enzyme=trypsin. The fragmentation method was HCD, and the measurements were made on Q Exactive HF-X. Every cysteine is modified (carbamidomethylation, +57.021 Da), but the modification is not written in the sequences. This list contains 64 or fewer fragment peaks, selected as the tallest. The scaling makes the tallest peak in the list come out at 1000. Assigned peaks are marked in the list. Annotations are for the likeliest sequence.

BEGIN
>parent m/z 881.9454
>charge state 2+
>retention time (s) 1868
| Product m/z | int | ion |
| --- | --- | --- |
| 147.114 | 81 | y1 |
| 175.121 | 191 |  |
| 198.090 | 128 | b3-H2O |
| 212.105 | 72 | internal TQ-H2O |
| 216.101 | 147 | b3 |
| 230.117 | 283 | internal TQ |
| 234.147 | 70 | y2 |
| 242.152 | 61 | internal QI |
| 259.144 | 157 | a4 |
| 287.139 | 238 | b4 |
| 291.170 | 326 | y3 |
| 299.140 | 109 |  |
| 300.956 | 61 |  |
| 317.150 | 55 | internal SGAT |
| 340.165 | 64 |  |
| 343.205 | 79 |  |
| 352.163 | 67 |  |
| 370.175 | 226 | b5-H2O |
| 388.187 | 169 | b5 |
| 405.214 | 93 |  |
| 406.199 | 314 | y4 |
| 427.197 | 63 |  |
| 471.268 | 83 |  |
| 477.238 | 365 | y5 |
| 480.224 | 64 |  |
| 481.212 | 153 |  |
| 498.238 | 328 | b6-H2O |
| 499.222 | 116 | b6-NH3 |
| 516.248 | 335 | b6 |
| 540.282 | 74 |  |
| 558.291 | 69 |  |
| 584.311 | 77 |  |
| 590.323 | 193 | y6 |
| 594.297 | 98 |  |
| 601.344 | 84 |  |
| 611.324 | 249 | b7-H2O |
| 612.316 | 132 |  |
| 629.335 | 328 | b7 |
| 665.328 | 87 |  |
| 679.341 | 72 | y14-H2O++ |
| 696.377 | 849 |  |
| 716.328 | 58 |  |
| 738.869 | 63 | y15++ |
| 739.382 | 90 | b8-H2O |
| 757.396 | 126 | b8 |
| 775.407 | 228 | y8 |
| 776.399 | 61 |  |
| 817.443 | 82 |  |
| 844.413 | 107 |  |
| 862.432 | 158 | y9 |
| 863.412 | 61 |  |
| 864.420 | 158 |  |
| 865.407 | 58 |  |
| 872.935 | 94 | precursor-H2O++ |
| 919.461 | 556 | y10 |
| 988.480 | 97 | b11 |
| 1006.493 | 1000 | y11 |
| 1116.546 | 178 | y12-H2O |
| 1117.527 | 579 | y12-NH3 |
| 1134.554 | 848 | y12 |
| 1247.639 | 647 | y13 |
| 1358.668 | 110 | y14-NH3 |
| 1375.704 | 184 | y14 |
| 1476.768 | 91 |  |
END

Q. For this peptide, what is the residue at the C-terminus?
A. Residue: lysine (K).

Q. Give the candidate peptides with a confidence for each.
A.
* ASGATQIQSGSGQLADGSK, 0.99

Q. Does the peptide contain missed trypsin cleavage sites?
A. Missed cleavages: none.